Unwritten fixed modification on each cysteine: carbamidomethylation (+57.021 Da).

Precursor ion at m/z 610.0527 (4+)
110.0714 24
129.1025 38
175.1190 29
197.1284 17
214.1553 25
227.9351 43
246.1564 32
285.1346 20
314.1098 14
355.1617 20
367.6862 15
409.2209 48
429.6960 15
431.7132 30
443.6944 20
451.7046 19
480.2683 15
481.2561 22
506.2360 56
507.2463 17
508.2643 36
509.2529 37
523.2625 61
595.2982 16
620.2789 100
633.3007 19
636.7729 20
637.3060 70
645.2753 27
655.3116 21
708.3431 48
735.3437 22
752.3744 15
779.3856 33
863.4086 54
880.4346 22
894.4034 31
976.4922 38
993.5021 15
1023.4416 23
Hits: none found
Neutral mass: 2436.182 Da

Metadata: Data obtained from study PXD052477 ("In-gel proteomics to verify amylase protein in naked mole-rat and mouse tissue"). Species in the dataset: Mus musculus and Heterocephalus glaber. Sample details: extract: in-gel tryptic digest. The proteins were cleaved with trypsin. Mass spectrometer: Orbitrap Exploris 480. Fragmentation method: HCD.